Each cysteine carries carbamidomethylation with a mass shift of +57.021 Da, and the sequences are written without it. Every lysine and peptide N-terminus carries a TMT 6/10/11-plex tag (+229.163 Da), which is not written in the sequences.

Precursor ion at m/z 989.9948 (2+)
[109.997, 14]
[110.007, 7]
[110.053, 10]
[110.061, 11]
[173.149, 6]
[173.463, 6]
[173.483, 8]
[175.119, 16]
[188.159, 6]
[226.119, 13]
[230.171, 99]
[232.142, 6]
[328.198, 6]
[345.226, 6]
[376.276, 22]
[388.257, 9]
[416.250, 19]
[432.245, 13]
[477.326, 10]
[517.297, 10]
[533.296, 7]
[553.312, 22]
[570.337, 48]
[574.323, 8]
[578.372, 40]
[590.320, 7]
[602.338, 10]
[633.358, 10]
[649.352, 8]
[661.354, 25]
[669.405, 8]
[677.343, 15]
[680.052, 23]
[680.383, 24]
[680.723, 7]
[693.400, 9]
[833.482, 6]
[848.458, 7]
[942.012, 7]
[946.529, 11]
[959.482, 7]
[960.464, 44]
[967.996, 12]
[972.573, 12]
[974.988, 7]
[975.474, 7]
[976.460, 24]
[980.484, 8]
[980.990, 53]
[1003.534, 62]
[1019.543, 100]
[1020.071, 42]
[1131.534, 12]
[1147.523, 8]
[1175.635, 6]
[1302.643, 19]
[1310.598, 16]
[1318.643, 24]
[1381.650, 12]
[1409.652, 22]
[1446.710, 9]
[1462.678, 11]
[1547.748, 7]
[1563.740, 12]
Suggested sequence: W[Oxidation]TGSPSDGNYVPQLGR (tentative); else WTGSP[Oxidation]SDGNYVPQLGR (doubtful)
Fragment assignments (first sequence):
175.12,y1
230.17,tag ion
232.14,y2
328.20,y3-NH3
345.23,y3
432.25,b1
533.30,b2
553.31,y5-NH3
570.34,y5
590.32,b3
649.35,a4
669.41,y6
677.34,b4
976.46,b7
980.99,prec-H2O(2+)
1003.53,y9
1147.52,b9
1302.64,y12
1310.60,b10
1409.65,b11
1446.71,y14
1547.75,y15

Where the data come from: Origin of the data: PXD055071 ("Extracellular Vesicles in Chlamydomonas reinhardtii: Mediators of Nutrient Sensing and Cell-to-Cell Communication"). The sample is from Chlamydomonas reinhardtii. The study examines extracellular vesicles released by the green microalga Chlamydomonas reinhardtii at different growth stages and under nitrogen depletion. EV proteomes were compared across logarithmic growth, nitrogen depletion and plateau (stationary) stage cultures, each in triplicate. Conditions of this sample: material: extracellular vesicles from culture medium. The proteins underwent trypsin digestion. Run on Orbitrap Fusion, fragmented with HCD.